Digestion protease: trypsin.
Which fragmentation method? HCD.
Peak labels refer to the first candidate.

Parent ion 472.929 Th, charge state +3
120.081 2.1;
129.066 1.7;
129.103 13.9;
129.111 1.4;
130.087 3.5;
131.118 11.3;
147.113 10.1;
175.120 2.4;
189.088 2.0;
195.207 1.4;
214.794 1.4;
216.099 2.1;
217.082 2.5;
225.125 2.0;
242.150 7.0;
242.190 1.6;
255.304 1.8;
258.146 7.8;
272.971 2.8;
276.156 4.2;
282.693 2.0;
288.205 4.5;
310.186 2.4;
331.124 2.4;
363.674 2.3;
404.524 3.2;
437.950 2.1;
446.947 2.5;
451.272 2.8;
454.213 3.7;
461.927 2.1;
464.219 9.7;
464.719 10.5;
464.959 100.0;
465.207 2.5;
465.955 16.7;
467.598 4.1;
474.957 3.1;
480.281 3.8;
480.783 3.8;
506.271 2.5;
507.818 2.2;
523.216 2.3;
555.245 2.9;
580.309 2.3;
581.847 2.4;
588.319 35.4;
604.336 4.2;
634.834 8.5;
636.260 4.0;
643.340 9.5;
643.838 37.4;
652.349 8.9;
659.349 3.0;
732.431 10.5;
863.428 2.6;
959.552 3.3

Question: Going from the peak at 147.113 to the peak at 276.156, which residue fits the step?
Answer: Delta = 129.043; match: glutamate (E) (residue mass 129.043).

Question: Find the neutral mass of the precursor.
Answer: M = (m/z − 1.00728) × 3 = 1415.765 Da.

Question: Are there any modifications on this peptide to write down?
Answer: None to report.

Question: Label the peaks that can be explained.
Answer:
  643.838 y11-NH3++
  588.319 y10++
  129.103 y1-H2O
  732.431 y6
  147.113 y1
  643.340 y11-H2O++
  652.349 y11++
  258.146 y2-H2O
  242.150 b2
  276.156 y2
  604.336 y5
  480.783 y8++ iso1
  480.281 y8++
  130.087 y1-NH3
  959.552 y8
  555.245 b5-NH3
  331.124 internal SEN
  225.125 b2-NH3

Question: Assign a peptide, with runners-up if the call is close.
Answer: LQSENLKQSIEK - confident, 99%